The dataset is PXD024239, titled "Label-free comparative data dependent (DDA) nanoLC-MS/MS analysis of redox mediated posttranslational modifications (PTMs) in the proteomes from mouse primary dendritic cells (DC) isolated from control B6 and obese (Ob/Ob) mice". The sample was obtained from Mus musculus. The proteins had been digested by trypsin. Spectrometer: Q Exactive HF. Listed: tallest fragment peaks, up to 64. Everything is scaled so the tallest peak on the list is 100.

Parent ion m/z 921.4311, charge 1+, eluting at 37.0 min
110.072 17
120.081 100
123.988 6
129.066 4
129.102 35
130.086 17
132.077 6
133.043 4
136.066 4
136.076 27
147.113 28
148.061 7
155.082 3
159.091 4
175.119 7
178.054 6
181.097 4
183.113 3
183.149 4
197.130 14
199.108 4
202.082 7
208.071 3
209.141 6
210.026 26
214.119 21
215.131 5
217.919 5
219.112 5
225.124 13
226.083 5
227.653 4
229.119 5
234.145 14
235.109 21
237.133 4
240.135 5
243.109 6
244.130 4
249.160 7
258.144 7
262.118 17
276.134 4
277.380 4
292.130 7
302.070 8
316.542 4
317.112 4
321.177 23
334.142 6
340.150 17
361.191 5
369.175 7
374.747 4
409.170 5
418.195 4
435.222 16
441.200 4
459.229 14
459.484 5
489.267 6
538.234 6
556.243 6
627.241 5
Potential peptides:
1. [Gln->pyro-Glu]-QLDFNSSK (prob. 0.99)
Calculated monoisotopic mass: 920.4240 Da
Error: -0.1 ppm
Share of listed intensity explained: 40%
Backbone bonds with an ion: 6 of 7
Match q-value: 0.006
From protein: Coatomer subunit alpha (Copa, Q8CIE6)
Organism: Mus musculus
Stretches of unproven order: Q1-L2
Matched peaks: 147.11 y1 | 234.15 y2 | 321.18 y3 | 435.22 y4 | 225.12 b2 | 340.15 b3 | 129.10 y1-H2O | 418.20 y4-NH3 | 197.13 a2 | 120.08 immonium F